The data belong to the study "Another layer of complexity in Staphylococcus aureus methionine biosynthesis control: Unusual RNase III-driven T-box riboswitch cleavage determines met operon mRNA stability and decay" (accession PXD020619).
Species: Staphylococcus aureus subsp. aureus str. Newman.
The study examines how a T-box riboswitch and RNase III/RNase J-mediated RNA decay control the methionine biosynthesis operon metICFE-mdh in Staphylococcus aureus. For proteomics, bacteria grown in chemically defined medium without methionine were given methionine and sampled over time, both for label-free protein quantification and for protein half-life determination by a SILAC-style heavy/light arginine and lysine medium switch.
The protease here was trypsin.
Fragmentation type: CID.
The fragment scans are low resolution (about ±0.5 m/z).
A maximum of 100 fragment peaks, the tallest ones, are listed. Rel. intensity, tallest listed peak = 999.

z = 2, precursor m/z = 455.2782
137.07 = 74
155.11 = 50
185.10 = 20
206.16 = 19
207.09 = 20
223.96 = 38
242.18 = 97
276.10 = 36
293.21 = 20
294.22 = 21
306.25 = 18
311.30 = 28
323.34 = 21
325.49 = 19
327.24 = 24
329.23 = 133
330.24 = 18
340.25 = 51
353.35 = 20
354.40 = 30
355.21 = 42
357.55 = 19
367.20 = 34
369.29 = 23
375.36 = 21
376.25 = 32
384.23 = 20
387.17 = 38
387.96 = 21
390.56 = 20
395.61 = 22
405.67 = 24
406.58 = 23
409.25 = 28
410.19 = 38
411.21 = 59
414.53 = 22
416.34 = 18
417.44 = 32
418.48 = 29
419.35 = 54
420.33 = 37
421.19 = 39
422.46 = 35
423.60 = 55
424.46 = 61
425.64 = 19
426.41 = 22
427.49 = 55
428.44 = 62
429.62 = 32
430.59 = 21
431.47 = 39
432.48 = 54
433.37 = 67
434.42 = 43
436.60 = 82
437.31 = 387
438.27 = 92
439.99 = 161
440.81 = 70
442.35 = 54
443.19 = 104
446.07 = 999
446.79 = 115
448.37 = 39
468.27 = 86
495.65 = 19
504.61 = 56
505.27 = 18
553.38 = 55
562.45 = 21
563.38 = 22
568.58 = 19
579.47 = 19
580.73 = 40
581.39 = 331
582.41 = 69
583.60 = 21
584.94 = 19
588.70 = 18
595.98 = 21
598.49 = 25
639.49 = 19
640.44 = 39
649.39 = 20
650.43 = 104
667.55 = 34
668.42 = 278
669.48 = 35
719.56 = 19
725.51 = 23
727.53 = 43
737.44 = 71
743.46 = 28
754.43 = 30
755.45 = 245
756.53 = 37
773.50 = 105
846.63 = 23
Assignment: R(+10)STILSSK(+8)
Certainty: 99%
Modifications: a heavy SILAC label on R1 and a heavy SILAC label on K8
Chemical formula: C25[13C]12H70N6[15N]6O13
Calculated monoisotopic mass: 908.5410 Da
Error: +0.9 ppm
Bonds covered: 6 of 7
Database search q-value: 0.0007
Source protein: Riboflavin synthase (ribB, A0A0H3KH68)
Species: Staphylococcus aureus
Observed mass: 908.542 Da
What each peak is: 155.11 y(1)+ | 242.18 y(2)+ | 329.23 y(3)+ | 442.35 y(4)+ | 743.46 y(7)+ | 355.21 b(3)+ | 468.27 b(4)+ | 581.39 b(5)+ | 668.42 b(6)+ | 755.45 b(7)+ | 725.51 y(7)-H2O+ | 563.38 b(5)-H2O+ | 650.43 b(6)-H2O+ | 737.44 b(7)-H2O+ | 327.24 a(3)+ | 446.07 precursor-H2O++ | 582.41 b(5)+ 13C | 669.48 b(6)+ 13C | 756.53 b(7)+ 13C